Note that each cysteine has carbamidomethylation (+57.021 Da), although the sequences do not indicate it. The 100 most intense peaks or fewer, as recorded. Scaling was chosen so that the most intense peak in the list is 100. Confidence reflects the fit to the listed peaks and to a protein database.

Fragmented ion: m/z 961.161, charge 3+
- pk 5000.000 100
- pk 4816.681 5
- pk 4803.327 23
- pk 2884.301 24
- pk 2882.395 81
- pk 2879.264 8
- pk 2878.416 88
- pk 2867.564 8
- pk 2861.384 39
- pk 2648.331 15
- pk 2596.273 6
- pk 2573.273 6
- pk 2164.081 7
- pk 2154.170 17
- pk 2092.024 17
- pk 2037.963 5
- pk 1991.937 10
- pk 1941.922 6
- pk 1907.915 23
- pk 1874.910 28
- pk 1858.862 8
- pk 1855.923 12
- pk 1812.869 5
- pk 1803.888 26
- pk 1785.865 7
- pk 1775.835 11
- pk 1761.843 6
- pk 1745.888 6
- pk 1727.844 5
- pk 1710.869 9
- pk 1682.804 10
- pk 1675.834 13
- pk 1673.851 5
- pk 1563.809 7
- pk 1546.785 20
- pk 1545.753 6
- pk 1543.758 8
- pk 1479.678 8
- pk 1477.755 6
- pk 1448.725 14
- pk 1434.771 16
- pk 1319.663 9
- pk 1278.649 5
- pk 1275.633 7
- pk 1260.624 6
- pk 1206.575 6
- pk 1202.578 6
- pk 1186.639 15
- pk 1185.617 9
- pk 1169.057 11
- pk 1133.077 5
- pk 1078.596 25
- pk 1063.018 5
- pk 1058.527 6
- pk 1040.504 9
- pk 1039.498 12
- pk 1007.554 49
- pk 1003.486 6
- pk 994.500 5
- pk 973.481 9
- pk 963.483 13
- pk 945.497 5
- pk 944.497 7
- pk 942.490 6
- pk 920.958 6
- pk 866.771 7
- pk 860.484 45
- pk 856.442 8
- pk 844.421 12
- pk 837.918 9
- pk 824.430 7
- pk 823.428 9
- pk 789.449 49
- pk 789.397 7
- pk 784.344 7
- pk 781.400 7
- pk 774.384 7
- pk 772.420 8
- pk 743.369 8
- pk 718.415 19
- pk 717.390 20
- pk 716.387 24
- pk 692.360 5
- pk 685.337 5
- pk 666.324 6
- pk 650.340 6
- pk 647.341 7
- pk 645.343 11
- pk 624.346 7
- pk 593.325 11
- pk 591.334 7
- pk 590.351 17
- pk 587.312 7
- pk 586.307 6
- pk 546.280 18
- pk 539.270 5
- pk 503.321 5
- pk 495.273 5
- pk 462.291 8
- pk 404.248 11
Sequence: AKWDIETVDLFELNEAFAAQSVAVSK
Confidence: very high
Formula: C131H201N31O42 | Calculated mass: 2880.4545 Da | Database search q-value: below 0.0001 | Precursor neutral mass: 2880.461 Da
Peaks accounted for: 404.248 y4; 495.273 y10-H2O^2; 503.321 y5; 586.307 b10^2; 590.351 y6; 718.415 y7; 743.369 b6; 772.420 y8-NH3; 789.449 y8; 837.918 b14^2; 844.421 b7; 860.484 y9; 1007.554 y10; 1058.527 b9; 1078.596 y11; 1434.771 y14; 1543.758 b13-NH3; 1546.785 y15-NH3; 1563.809 y15; 1710.869 y16; 1785.865 b15-H2O; 1803.888 b15; 1874.910 b16; 2164.081 b19; 2648.331 b24

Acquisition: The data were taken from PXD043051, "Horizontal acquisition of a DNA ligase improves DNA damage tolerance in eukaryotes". The sample originates from Adineta vaga. Sample details: material: whole animal soluble protein extract. The peptides come from proteins digested with trypsin. The peptides were measured on timsTOF Pro.